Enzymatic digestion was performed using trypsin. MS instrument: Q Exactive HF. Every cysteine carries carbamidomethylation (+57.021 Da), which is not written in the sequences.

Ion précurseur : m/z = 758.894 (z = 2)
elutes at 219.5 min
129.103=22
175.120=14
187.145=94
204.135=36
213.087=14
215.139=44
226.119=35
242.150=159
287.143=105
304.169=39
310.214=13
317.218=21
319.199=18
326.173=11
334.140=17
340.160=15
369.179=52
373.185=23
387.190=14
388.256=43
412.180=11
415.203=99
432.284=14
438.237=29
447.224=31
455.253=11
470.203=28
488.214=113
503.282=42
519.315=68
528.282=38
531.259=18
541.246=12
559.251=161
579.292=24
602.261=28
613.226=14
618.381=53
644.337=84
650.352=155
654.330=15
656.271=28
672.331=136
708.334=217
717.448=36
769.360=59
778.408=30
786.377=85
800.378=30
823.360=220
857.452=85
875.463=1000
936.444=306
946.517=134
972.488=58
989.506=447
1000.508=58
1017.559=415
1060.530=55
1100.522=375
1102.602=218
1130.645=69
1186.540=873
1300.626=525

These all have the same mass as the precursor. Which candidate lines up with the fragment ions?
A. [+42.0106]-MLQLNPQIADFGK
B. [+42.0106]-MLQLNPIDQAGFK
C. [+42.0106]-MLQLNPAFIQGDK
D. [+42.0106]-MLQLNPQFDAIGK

D, which is [+42.0106]-MLQLNPQFDAIGK.

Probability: 0.99
Peaks accounted for: 129.10 is y1-H2O, 204.14 is y2, 242.15 is int(AIG), 287.14 is b2, 317.22 is y3, 334.14 is int(FDA), 340.16 is int(NPQ), 373.19 is int(PQF), 388.26 is y4, 415.20 is b3, 438.24 is y8(2+), 447.22 is int(FDAI), 488.21 is int(PQFD), 503.28 is y5, 528.28 is b4, 559.25 is int(PQFDA), 650.35 is y6, 778.41 is y7, 857.45 is y8-H2O, 875.46 is y8, 972.49 is y9-NH3, 989.51 is y9, 1102.60 is y10
Probable second peptide in the scan: TIISYIDEQFER/2 at m/z 757.38, with 175.12 is y1, 215.14 is b2, 579.29 is y4, 708.33 is y5, 823.36 is y6, 936.44 is y7, 1186.54 is y9